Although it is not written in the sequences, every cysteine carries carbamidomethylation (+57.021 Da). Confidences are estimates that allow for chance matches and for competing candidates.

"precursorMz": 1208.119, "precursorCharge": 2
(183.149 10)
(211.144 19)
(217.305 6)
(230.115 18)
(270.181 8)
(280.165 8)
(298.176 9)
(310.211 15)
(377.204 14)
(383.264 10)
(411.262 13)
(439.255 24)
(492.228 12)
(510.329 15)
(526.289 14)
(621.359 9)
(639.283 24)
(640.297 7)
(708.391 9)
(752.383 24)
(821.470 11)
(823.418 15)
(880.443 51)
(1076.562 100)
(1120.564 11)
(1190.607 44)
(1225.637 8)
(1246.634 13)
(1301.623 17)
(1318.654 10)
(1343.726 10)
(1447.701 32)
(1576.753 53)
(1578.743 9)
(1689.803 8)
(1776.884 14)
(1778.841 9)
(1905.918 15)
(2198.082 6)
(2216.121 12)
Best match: LSPLVESIEEQNPVGAIFDTEK (prob. 99%)
Modified residues: none | Calculated monoisotopic mass: 2414.2217 Da | Explained intensity: 82% | Cleavages seen: 14 of 21 | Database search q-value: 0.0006 | Residues whose order the peaks leave open: L1-P3, S7-I8, P13-V14, I17-F18, T20-K22
Matched peaks: 1076.562 y(10), 1576.753 y(14), 880.443 y(8), 1190.607 y(11), 1447.701 y(13), 752.383 y(6), 439.255 internal-PLVE, 211.144 internal-PL, 1301.623 y(12)-NH3, 823.418 y(7), 310.211 internal-PLV, 1905.918 y(17), 510.329 b(5), 526.289 internal-PLVES, 1776.884 y(16), 377.204 y(3), 411.262 b(4), 492.228 y(4), 821.470 b(8)-H2O, 1318.654 y(12), 183.149 internal-PL-CO, 383.264 a(4), 621.359 b(6)-H2O, 708.391 b(7)-H2O, 298.176 b(3), 270.181 a(3), 280.165 b(3)-H2O, 1225.637 b(11), 2198.082 y(20)-NH3

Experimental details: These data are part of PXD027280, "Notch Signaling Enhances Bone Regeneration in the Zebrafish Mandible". Taxon: Danio rerio. Sample conditions: material: regenerating mandible tissue. enzyme=trypsin. Spectra from Q Exactive HF. Fragment m/z values are singly charged equivalents where a charge could be assigned, and as recorded otherwise.